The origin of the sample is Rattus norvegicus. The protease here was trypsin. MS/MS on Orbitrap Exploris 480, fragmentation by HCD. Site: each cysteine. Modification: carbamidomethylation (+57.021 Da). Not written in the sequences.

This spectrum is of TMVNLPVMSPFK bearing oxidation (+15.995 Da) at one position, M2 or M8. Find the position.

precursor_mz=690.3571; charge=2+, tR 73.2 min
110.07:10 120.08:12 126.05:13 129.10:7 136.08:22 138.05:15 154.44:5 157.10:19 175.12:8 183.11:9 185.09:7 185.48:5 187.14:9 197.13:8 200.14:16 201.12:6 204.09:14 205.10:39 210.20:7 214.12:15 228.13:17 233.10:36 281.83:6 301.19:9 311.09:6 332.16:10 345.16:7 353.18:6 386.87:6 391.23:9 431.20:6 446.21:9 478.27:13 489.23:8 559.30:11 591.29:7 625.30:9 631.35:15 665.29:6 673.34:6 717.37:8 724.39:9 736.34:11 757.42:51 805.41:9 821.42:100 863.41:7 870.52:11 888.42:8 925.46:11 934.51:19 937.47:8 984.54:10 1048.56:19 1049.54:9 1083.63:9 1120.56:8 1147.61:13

Site: M8. Peptide: TMVNLPVM[Oxidation]SPFK. The site that agrees with b2 at 233.10, y7 at 821.42 and y8 at 934.51 is M8 and not M2.

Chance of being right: 99%
Ion assignments: 120.08 imm(F); 129.10 y1-18; 205.10 a2; 233.10 b2; 332.16 b3; 345.16 internal MVN; 391.23 y3; 431.20 internal PVM[Oxidation]S; 446.21 b4; 478.27 y4; 625.30 y5; 757.42 y7-64; 821.42 y7; 934.51 y8; 1048.56 y9; 1147.61 y10